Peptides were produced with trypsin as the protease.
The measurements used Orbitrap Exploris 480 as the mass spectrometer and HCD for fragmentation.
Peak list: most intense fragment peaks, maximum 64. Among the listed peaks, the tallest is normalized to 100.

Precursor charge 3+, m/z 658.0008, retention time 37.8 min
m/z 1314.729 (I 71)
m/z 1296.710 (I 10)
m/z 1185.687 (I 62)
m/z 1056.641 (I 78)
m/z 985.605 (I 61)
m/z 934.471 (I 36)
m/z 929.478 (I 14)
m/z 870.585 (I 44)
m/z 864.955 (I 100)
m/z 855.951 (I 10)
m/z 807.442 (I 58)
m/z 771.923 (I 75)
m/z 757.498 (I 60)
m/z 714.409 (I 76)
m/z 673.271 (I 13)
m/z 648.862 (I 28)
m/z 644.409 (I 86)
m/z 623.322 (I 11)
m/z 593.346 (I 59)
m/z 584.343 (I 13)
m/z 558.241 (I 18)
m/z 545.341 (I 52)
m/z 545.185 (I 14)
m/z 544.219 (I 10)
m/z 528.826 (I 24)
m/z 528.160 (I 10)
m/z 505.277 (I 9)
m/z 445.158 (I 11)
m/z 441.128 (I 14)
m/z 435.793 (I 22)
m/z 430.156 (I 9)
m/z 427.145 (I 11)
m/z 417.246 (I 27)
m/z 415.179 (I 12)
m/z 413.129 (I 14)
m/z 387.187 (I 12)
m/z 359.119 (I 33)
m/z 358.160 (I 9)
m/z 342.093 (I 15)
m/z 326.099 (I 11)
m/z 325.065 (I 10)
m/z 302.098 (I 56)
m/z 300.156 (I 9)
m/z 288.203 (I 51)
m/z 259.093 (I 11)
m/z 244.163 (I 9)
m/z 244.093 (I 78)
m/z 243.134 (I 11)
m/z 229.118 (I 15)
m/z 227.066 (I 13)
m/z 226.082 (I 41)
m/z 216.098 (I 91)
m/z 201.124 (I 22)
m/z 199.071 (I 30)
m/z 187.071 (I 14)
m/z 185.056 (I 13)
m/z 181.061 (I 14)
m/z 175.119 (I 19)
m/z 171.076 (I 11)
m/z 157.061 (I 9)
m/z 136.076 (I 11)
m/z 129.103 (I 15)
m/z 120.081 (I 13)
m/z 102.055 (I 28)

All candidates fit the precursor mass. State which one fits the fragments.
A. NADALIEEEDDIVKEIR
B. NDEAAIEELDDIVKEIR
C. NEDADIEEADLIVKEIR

Choice C (NEDADIEEADLIVKEIR). b and y ions matched: 8 for A, 11 for B and 23 for C.

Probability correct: 0.99
Interpreted peaks: 102.06 [imm. E], 175.12 [y1], 187.07 [internal-DA], 201.12 [internal-DI-CO], 216.10 [a2], 226.08 [b2-H2O], 227.07 [b2-NH3], 229.12 [internal-DI], 243.13 [internal-IE], 244.09 [b2], 259.09 [internal-EE], 288.20 [y2], 300.16 [internal-ADI], 302.10 [internal-DAD], 342.09 [b3-NH3], 358.16 [internal-DIE], 359.12 [b3], 413.13 [b4-NH3], 415.18 [internal-DADI], 417.25 [y3], 430.16 [b4], 435.79 [y7(2+)], 445.16 [internal-EEAD], 528.16 [b5-NH3], 528.83 [y9(2+)], 545.19 [b5], 545.34 [y4], 584.34 [y10-H2O(2+)], 593.35 [y10(2+)], 644.41 [y5], 648.86 [y11-H2O(2+)], 714.41 [y12(2+)], 757.50 [y6], 771.92 [y13(2+)], 807.44 [y14(2+)], 855.95 [y15-H2O(2+)], 864.96 [y15(2+)], 870.59 [y7], 929.48 [y16(2+)], 985.61 [y8], 1056.64 [y9], 1185.69 [y10], 1296.71 [y11-H2O], 1314.73 [y11]